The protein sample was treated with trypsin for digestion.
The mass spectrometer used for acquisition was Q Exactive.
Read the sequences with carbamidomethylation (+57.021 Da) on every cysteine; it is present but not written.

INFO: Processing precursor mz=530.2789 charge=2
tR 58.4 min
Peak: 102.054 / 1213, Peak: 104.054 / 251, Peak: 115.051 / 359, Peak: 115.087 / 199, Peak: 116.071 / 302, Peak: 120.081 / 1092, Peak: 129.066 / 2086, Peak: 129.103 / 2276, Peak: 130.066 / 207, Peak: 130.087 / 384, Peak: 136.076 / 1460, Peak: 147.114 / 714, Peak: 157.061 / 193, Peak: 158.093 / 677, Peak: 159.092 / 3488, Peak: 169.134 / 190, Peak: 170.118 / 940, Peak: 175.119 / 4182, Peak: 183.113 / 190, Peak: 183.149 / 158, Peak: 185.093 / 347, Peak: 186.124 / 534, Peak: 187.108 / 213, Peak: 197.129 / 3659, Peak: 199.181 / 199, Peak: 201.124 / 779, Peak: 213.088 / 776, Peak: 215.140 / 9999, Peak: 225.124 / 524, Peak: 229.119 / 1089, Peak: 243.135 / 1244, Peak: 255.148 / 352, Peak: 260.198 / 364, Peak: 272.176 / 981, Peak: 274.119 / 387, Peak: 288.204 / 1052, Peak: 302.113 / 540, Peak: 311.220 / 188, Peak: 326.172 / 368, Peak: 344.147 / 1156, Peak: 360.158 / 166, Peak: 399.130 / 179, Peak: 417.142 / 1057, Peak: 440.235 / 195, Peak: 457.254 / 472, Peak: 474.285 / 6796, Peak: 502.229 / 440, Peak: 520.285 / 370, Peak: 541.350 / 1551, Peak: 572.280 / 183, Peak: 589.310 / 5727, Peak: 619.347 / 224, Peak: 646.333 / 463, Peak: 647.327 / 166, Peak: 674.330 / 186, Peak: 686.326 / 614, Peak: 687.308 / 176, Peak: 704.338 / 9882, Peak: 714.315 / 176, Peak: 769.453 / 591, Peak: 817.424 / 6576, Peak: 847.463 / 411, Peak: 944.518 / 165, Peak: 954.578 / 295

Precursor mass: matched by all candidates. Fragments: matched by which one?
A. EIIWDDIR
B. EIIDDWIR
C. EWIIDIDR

(B)
Match counts for b and y ions: 5 for A, 7 for B and 1 for C.

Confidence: secure
Ions assigned: 175.119 is y1; 288.204 is y2; 474.285 is y3; 589.310 is y4; 704.338 is y5; 817.424 is y6; 243.135 is b2; 158.093 is y1-NH3; 457.254 is y3-NH3; 572.280 is y4-NH3; 686.326 is y5-H2O; 687.308 is y5-NH3; 225.124 is b2-H2O; 102.054 is a1; 215.140 is a2; 201.124 is internal-ID-CO; 229.119 is internal-ID; 274.119 is internal-DW-CO; 302.113 is internal-DW; 344.147 is internal-IDD; 417.142 is internal-DDW; 159.092 is imm. W
Looks chimeric with: IPDIVMELK, 2+, precursor 529.30. Ions: 147.114 is y1; 260.198 is y2; 326.172 is b3; 520.285 is y4; 619.347 is y5; 847.463 is y7; 944.518 is y8